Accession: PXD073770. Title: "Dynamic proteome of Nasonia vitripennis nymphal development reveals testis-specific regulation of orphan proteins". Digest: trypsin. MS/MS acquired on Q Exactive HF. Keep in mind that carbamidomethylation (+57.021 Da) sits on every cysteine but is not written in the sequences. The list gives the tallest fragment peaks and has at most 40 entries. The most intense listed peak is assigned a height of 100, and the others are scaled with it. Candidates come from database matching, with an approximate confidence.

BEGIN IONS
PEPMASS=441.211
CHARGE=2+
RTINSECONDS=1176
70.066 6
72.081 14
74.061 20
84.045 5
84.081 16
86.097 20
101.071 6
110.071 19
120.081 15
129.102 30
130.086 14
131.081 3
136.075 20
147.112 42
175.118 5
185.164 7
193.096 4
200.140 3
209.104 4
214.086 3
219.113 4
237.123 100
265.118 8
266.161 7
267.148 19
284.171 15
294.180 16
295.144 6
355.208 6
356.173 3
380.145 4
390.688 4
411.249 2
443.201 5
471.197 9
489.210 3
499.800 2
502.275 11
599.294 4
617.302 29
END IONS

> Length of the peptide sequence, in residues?
7 residues.

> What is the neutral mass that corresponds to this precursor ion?
880.407 Da = 2 × (m/z − 1.00728).

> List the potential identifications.
TYDFAHK
Conf.: confident, 99%

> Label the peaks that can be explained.
| m/z | ion |
|---|---|
| 74.061 | a1 |
| 84.081 | imm(K-NH3) |
| 110.071 | imm(H) |
| 120.081 | imm(F) |
| 129.102 | y1-H2O |
| 130.086 | y1-NH3 |
| 136.075 | imm(Y) |
| 147.112 | y1 |
| 209.104 | int. AH |
| 219.113 | int. FA |
| 237.123 | a2 |
| 265.118 | b2 |
| 266.161 | y2-H2O |
| 267.148 | y2-NH3 |
| 284.171 | y2 |
| 355.208 | y3 |
| 356.173 | int. FAH |
| 380.145 | b3 |
| 390.688 | y6^2 |
| 471.197 | int. DFAH |
| 502.275 | y4 |
| 599.294 | y5-H2O |
| 617.302 | y5 |

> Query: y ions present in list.
y1, y2, y3, y4, y5 and y6.